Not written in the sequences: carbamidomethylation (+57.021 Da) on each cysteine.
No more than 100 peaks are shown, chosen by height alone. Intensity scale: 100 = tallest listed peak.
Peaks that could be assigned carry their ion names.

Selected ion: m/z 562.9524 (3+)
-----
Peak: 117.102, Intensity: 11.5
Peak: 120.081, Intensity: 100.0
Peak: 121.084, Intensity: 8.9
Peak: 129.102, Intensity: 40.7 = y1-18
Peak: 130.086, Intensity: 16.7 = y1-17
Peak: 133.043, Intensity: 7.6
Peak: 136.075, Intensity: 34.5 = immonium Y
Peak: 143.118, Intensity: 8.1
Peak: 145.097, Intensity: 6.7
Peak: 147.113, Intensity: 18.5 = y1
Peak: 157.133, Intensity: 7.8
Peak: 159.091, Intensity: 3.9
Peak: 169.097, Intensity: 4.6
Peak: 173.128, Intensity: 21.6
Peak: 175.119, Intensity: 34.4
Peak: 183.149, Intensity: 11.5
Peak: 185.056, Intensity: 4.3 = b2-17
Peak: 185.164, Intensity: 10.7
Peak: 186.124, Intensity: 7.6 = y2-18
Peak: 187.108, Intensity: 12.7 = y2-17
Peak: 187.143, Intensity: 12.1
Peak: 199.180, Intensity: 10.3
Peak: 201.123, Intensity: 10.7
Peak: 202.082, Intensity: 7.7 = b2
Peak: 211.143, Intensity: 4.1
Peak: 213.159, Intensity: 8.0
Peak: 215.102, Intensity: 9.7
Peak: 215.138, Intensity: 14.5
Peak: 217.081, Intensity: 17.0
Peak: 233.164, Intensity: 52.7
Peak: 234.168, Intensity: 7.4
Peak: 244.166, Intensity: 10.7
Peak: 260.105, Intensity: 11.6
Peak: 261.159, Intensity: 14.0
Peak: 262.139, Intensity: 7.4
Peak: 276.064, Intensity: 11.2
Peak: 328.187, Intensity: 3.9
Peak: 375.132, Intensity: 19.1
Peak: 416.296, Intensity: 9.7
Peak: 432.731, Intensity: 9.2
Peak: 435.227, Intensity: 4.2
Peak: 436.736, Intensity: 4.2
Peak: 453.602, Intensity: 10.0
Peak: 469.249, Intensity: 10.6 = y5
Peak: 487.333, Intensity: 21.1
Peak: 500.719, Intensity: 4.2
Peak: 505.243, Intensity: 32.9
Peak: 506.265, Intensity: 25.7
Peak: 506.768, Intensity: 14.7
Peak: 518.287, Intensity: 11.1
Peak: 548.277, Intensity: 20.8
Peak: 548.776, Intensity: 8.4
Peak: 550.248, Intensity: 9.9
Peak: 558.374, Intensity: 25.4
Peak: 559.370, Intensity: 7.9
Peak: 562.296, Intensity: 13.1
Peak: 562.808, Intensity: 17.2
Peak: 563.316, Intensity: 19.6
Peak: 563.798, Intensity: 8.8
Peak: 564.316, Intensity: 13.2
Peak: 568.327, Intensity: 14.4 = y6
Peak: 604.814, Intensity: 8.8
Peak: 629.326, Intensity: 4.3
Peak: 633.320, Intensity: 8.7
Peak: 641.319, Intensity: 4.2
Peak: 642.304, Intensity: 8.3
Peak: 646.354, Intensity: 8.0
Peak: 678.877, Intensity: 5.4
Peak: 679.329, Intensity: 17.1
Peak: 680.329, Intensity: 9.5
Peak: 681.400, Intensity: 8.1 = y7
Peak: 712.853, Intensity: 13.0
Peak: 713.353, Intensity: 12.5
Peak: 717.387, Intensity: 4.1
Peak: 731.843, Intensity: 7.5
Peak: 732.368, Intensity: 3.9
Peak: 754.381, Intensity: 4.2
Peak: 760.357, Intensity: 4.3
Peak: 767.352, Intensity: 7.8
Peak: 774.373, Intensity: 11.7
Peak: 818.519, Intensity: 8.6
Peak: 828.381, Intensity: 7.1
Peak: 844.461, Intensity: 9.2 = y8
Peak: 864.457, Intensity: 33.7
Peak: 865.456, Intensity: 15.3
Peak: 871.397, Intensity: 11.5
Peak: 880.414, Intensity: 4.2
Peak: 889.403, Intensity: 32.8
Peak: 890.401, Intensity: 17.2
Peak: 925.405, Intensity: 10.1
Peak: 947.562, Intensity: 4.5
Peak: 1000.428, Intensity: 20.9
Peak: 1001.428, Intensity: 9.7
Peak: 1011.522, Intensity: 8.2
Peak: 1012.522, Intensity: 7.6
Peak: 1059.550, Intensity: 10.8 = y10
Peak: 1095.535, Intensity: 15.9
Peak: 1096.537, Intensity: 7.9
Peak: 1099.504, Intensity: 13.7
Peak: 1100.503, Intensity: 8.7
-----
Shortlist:
1) NSESPISQYLVGHAGK, probability 90%
Chemical formula: C73H115N21O25 | Calculated monoisotopic mass: 1685.8373 Da | Error: -1.1 ppm | Bonds covered: 7 of 15 | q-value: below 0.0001 | Residues the ladder does not order: N1-S2, E3-I6, S7-Q8, G12-G15

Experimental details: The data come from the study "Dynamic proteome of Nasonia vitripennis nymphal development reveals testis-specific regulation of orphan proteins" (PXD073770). Organism(s): Nasonia vitripennis. Protease for the digest: trypsin. Which instrument? Q Exactive HF.